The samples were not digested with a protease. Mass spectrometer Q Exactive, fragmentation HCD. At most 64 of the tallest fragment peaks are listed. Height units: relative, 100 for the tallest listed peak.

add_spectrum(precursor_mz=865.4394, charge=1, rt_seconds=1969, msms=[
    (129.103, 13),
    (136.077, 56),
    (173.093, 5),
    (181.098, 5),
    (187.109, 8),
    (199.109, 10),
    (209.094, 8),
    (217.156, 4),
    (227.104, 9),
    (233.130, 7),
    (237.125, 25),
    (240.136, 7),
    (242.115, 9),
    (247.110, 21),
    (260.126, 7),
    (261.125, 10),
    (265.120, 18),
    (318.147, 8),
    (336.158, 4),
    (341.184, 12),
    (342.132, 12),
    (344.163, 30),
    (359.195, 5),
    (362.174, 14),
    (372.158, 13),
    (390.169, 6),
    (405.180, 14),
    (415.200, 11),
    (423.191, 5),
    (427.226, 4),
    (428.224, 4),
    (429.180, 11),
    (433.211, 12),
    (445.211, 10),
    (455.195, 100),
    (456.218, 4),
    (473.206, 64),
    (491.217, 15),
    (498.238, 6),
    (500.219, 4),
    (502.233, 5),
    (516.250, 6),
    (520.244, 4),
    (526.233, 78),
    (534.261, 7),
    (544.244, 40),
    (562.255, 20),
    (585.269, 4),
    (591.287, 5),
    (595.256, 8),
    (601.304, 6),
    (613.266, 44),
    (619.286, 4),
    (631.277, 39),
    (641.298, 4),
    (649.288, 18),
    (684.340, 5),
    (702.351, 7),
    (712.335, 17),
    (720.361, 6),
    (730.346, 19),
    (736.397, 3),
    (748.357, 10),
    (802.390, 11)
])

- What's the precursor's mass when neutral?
  Multiplying (m/z − 1.00728) by 1 gives a neutral mass of 864.432 Da.

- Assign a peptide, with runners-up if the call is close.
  {"EPYTASVV": 0.99}

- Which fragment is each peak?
  136.077 is immonium Y, 199.109 is a_2, 217.156 is y_2, 227.104 is b_2, 242.115 is int. TAS-H2O, 260.126 is int. TAS, 318.147 is int. YTA-H2O, 336.158 is int. YTA, 359.195 is int. TASV, 362.174 is a_3, 390.169 is b_3, 423.191 is int. YTAS, 433.211 is int. PYTA, 473.206 is b_4-H2O, 491.217 is b_4, 520.244 is int. PYTAS, 534.261 is a_5, 544.244 is b_5-H2O, 562.255 is b_5, 631.277 is b_6-H2O, 649.288 is b_6, 720.361 is a_7, 730.346 is b_7-H2O, 736.397 is y_7, 748.357 is b_7

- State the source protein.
  Cyclic AMP-responsive element-binding protein 3-like protein 2 (CREB3L2, Q70SY1), residues 417 to 424.

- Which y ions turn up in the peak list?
  y2 and y7.

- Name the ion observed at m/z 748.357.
  The signal at m/z 748.357 is annotated b_7: the first 7 residues (EPYTASV), charge 1+.